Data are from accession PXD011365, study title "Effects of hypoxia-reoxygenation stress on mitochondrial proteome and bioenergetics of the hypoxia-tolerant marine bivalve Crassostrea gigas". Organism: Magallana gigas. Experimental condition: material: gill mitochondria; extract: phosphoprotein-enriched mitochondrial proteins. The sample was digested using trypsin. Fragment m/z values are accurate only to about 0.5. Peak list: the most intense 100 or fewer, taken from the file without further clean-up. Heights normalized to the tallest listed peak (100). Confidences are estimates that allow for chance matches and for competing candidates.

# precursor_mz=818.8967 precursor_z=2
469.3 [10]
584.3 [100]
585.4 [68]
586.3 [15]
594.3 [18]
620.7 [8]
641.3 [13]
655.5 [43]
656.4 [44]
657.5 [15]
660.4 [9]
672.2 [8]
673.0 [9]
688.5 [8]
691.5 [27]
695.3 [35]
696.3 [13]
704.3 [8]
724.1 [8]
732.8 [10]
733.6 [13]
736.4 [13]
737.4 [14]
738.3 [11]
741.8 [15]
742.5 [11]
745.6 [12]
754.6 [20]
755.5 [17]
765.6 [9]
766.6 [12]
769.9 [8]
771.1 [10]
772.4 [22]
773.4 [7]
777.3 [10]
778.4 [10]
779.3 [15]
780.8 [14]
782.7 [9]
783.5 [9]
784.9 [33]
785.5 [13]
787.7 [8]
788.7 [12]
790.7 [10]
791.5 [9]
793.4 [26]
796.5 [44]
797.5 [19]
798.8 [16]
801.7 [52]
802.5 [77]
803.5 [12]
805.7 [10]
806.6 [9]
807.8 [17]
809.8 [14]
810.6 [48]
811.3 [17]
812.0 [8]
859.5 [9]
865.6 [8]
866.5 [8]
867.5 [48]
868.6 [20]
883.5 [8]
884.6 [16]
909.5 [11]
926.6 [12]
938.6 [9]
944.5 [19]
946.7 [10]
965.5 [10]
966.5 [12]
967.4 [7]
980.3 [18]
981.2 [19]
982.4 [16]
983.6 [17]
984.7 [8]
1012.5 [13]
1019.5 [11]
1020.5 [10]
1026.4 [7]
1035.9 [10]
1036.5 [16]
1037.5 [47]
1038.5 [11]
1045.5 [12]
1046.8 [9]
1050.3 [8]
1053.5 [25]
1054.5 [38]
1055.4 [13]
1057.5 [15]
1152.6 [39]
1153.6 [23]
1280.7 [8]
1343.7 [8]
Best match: FFSENEEVAPGPSVK
Estimated probability: 0.99
Molecular formula: C74H109N17O25
Monoisotopic mass: 1635.7781 Da
Mass error: +0.5 ppm
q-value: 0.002
Stretches of unproven order: S3-N5, P10-K15
Fragment assignments: 584.3 is y6, 655.5 is y7, 754.6 is y8, 1012.5 is y10, 672.2 is y13++, 745.6 is y14++, 1053.5 is b9, 736.4 is b6-H2O, 737.4 is b6-NH3, 965.5 is b8-NH3, 1036.5 is b9-NH3